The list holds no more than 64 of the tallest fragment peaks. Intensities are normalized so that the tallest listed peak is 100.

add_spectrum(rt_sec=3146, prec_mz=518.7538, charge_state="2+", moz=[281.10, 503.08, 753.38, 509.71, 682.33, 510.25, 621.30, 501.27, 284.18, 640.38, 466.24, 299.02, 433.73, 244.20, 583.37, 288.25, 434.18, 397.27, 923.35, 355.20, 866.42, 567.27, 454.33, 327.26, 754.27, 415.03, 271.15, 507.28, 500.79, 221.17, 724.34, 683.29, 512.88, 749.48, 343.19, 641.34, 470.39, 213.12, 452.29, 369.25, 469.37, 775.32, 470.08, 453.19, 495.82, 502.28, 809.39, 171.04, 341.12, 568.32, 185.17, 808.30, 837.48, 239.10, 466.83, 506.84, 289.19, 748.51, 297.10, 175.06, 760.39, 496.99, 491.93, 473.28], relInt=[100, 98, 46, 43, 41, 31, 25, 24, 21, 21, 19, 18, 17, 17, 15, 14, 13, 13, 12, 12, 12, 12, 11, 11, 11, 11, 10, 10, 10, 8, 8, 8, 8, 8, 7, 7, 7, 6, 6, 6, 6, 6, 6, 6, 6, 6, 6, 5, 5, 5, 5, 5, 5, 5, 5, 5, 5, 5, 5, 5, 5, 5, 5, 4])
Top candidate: IGLADDNYR (0.99)
Mods: none
Chemical formula: C44H69N13O16
Calculated mass: 1035.4985 Da
Precursor mass error: -5.3 ppm
Matched intensity: 30%
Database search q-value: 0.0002
Protein match: TOG domain-containing protein (AB1Y20_001981, A0AB34J849)
Residues: 1809-1817
Order taken from the database: D6-Y8
Fragment assignments: 175.06 = y(1), 567.27 = y(4), 682.33 = y(5), 753.38 = y(6), 866.42 = y(7), 433.73 = y(7)++, 923.35 = y(8), 171.04 = b(2), 284.18 = b(3), 355.20 = b(4), 470.39 = b(5), 327.26 = a(4), 509.71 = prec-H2O++, 568.32 = y(4) iso1, 683.29 = y(5) iso1, 754.27 = y(6) iso1

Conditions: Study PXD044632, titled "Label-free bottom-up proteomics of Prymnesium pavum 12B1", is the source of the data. Species sampled: Prymnesium parvum. Experimental condition: strain: 12B1; material: lyophilized cell pellet; extract: tryptic peptides (urea/SDS lysate). Digestion enzyme: trypsin. These are CID spectra acquired on Orbitrap Fusion. Fragment tolerance: 0.5 m/z.